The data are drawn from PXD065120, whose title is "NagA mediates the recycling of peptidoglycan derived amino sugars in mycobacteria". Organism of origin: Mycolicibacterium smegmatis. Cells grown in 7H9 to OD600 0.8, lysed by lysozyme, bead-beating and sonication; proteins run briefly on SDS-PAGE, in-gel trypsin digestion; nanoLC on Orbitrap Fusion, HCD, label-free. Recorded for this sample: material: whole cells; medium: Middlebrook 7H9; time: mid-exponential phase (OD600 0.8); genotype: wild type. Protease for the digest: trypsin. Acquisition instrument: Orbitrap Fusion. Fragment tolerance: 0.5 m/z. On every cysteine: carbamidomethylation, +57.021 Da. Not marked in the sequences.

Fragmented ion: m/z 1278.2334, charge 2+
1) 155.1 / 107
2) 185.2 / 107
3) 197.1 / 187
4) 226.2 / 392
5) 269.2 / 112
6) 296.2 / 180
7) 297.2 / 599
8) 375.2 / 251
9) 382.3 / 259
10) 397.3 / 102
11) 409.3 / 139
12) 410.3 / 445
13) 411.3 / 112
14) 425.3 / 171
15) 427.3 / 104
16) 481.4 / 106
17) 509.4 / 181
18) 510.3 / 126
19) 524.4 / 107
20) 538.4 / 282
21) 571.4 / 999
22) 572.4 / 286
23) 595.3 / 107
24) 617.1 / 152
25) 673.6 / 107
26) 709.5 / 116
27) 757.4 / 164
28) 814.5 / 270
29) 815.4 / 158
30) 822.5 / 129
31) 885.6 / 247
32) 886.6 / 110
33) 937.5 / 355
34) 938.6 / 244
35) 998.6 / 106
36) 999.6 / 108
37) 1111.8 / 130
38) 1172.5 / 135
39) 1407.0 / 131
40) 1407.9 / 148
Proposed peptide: VLPGAALQGNLDPVVLLAGWPVVEK (fairly high)
Modified residues: none; Elemental formula: C120H195N29O32; Monoisotopic mass: 2554.4523 Da; Precursor error: -0.0 ppm; Share of listed intensity explained: 46%; Backbone bonds with an ion: 10 of 24; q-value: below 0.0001; Source protein: Uroporphyrinogen decarboxylase (hemE, A0QW23); Location: 282-306; Protein's organism: Mycolicibacterium smegmatis; Order not shown by the fragments: V1-L2, P3-A6, L7-D12, P13-V15, P21-V22, V23-K25
Matched peaks:
a2: 185.2
y3: 375.2
a5: 410.3
a6: 481.4
b6: 509.4
y5: 571.4
y5 13C: 572.4
y6: 757.4
y7: 814.5
y7 13C: 815.4
y8: 885.6
y8 13C: 886.6
y9: 998.6
y10: 1111.8
y23(2+): 1172.5
y13: 1407.0